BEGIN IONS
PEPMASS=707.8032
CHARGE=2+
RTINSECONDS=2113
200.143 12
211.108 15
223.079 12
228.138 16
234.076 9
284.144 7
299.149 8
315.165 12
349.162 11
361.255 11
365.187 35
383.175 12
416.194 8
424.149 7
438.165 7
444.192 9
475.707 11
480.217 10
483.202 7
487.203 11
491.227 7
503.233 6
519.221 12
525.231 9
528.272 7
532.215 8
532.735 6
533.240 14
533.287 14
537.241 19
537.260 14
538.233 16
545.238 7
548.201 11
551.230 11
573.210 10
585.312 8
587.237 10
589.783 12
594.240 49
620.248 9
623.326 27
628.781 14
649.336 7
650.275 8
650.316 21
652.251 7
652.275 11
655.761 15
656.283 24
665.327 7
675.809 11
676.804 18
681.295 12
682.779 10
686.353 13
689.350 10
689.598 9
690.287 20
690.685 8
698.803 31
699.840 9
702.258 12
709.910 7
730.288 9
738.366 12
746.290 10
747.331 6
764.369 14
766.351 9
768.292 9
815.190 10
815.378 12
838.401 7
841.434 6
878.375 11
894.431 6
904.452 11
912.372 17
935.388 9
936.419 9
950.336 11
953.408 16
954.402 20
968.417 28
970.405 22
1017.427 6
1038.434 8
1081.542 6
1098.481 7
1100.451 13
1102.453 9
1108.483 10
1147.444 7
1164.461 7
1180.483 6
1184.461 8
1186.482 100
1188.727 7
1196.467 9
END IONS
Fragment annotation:
ion	m/z
y11++	594.240
y3	365.187
precursor-H2O++	698.803
y6	650.316
y5	537.241
y9	953.408
b2	228.138
b2-NH3	211.108
y10	1100.451
a2	200.143
y7++	383.175
b5	519.221
b3	315.165
b8	878.375
precursor-CH4SO++	675.809
y4	480.217
b4-H2O	444.192
b9	935.388
b6	650.275
a5	491.227
y7-H2O	747.331
Possible identities:
1) NLSM(ox)GMN(deam)LGN(deam)MSK - more likely than not

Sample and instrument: In terms of species, the sample is from Arabidopsis thaliana. Sample details: material: flower buds; genotype: pPCNA1-PCNA1-TagRFP expressing; treatment: pull-down with RFP-Trap; extract: formaldehyde cross-linked RFP-Trap immunoprecipitate. Peptides were produced with trypsin as the protease. Instrument = timsTOF Pro 2.